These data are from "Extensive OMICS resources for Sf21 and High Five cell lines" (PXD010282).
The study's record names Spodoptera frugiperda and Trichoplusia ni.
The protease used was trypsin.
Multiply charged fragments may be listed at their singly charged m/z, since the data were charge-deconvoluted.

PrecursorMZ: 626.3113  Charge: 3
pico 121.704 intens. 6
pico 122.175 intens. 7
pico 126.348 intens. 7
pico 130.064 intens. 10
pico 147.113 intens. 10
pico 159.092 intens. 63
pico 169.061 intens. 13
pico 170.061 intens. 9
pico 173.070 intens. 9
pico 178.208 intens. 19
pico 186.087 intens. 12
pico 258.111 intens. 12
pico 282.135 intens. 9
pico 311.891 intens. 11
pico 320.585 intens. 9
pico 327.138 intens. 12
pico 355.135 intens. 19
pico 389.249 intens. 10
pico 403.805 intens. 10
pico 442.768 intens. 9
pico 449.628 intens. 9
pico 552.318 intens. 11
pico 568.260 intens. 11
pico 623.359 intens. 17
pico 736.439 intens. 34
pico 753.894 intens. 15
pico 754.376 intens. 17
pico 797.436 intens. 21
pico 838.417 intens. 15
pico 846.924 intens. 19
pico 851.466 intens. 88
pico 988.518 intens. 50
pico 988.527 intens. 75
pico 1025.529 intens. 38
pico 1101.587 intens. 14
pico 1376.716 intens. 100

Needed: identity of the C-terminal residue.
R, that is, arginine.

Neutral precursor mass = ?
1875.912 Da, found by subtracting 1.00728 from the m/z and multiplying the difference by 3.

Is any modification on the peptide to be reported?
No modifications to list.

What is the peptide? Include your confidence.
ANWETSSIHDLAYTLR, almost certain

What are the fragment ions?
159.092 = W immonium | 169.061 = b2-NH3 | 186.087 = b2 | 355.135 = b3-NH3 | 389.249 = y3 | 552.318 = y4 | 623.359 = y5 | 736.439 = y6 | 851.466 = y7 | 988.518 = y8 | 1101.587 = y9 | 1376.716 = y12

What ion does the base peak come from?
The peak at m/z 1376.716 comes from y12, that is, the last 12 residues (TSSIHDLAYTLR), charge 1+.

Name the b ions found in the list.
b2.

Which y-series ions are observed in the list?
y3, y4, y5, y6, y7, y8, y9 and y12.

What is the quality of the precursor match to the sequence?
The calculated m/z comes out at 626.3111, for an error of +0.3 ppm.